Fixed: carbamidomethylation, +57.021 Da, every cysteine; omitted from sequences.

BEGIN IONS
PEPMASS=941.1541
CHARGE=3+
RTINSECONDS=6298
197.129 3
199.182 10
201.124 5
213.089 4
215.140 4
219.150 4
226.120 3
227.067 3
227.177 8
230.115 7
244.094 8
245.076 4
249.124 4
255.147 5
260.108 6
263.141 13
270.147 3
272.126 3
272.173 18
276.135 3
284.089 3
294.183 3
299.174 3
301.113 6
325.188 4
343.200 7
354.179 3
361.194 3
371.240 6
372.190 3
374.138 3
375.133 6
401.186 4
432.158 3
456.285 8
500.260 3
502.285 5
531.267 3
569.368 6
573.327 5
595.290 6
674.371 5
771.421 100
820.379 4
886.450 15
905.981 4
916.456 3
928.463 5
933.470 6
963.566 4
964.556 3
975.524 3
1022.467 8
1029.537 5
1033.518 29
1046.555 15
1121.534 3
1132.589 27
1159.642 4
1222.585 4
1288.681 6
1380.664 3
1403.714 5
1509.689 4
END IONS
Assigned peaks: 771.421 is y7, 1033.518 is y9, 1132.589 is y10, 272.173 is y2, 1046.555 is b9, 886.450 is y8, 199.182 is a2, 456.285 is b4, 244.094 is int EN, 227.177 is b2, 343.200 is int ITQ, 230.115 is int TQ, 1288.681 is y12, 375.133 is int MQD, 371.240 is y3, 260.108 is int MQ, 569.368 is b5, 1029.537 is b9-17, 674.371 is y6, 1403.714 is y13, 573.327 is y5, 502.285 is y4, 255.147 is y2-17, 213.089 is int DP, 1159.642 is b10, 401.186 is int PTAM, 215.140 is int IT, 325.188 is int ITQ-18, 299.174 is int NAL, 975.524 is b8, 500.260 is int PTAMV, 272.126 is int DGV, 432.158 is int MQDG, 197.129 is int VP, 270.147 is int PTA
Peptide: IITQLYENALMQDGVVFDPTAMVPR
Certainty: near certain
Not ruled out: nothing close
Modified residues: none; Formula: C126H201N31O38S2; Monoisotopic mass: 2820.4190 Da; Error: +7.6 ppm; Intensity explained: 74%; Bond coverage: 17 of 24; Protein: Chaperone protein HtpG (HtpG, Q1PZN3); Neutral mass: 2820.440 Da; Residues whose order the peaks leave open: T3-Q4, Y6-N8, M11-Q12, G14-V15, P24-R25

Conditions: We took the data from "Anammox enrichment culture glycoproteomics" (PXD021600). Species listed for the study: Candidatus Kuenenia stuttgartensis and Candidatus Brocadia sapporoensis. Peptides were produced with trypsin as the protease. The fragmentation method was HCD, and the measurements were made on Q Exactive.